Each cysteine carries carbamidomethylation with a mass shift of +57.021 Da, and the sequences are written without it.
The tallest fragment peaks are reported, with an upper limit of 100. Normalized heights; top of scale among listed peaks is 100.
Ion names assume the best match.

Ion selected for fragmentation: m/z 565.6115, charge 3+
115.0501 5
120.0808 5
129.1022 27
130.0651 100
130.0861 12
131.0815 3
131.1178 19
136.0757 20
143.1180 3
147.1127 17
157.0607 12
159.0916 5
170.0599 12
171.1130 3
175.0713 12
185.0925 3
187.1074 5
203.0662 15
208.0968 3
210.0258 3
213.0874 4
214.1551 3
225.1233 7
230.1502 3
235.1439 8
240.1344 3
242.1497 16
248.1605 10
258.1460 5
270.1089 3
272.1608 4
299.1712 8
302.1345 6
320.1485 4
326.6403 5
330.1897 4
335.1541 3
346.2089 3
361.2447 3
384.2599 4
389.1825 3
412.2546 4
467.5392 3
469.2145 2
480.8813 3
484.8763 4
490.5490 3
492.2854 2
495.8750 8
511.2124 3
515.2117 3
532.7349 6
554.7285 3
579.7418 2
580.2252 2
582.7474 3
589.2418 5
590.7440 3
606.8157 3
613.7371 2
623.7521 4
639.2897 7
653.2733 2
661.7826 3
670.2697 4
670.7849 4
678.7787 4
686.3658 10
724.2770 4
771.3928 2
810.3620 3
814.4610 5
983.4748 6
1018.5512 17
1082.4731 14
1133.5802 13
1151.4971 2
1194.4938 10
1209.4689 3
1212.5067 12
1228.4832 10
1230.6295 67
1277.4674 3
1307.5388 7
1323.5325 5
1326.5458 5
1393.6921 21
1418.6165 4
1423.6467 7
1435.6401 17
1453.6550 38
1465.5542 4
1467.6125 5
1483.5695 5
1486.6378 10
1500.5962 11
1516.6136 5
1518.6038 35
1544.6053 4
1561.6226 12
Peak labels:
y1 +K 147.11
y2 +T 248.16
y3 +L 361.24
y4 +M 492.29
y6 +GH 686.37
y7 +K 814.46
y9 +GF 1018.55
y10 +D 1133.58
y11 +P 1230.63
y12 +Y 1393.69
b2 +SD 203.07
b3 +V 302.13
y1-H2O 129.10
y1-NH3 130.09
y2-H2O 230.15
y11-H2O²⁺ 606.82
a2 175.07
int PDG 270.11
imm F 120.08
imm Y 136.08
Peptide call: SDVYPDGFKGHMLTK [high, 99%]
Chemical formula: C76H115N19O23S | Calculated monoisotopic mass: 1693.8134 Da | Precursor mass error: -0.4 ppm | Intensity explained: 31% | Protein: Propionyl-CoA carboxylase alpha chain, mitochondrial (PCCA, P05165) | Precursor neutral mass: 1693.813 Da | Order not shown by the fragments: S1-D2, G7-F8, G10-H11

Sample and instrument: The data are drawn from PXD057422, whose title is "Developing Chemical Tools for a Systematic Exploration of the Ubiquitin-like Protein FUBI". The material is from Homo sapiens. The sample: strain: HEK293T; material: cell lysate pulldown; extract: neutravidin affinity pulldown. For digestion, trypsin was used. Instrument of acquisition: Orbitrap Exploris 480. Processing: isotope clusters collapsed and converted to charge 1; other peaks left as measured.